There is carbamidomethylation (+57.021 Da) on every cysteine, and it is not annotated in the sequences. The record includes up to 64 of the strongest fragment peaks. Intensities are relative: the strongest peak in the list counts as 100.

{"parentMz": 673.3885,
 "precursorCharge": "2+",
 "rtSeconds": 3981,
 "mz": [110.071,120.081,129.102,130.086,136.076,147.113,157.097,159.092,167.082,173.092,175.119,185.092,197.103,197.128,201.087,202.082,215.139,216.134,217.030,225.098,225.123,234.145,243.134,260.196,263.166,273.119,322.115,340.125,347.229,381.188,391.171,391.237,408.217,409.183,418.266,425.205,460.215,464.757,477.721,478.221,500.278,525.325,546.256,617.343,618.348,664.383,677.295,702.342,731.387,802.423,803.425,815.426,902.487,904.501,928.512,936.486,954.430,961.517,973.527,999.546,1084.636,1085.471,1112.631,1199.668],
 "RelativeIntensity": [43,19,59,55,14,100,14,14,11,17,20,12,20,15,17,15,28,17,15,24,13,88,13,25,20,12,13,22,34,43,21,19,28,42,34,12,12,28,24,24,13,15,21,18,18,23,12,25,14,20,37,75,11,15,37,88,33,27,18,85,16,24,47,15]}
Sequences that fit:
1) TRSDIELIALSK - confident, 99%
Mods: none | Precursor error: +0.9 ppm | From protein: Ammonium-dependent carbamoyl phosphate synthetase (A0A0F7SR08) | Location: 1778-1789 | Protein's organism: Phaffia rhodozyma | Neutral mass: 1344.762 Da | Order not shown by the fragments: T1-D4, I5-E6
Fragment ions: 129.102 [y1-H2O]; 130.086 [y1-NH3]; 147.113 [y1]; 215.139 [internal IE-CO]; 216.134 [y2-H2O]; 225.123 [internal IE-H2O]; 234.145 [y2]; 243.134 [internal IE]; 347.229 [y3]; 408.217 [b7²⁺]; 418.266 [y4]; 460.215 [b4]; 464.757 [b8²⁺]; 500.278 [b9²⁺]; 664.383 [precursor-H2O²⁺]; 702.342 [b6]; 815.426 [b7]; 928.512 [b8]; 999.546 [b9]; 1084.636 [a10]; 1112.631 [b10]; 1199.668 [b11]

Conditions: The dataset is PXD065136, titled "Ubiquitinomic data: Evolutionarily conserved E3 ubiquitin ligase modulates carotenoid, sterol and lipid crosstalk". The sample was obtained from Phaffia rhodozyma. The proteins underwent trypsin digestion. Fragmentation was carried out by HCD, with Q Exactive HF-X as the instrument.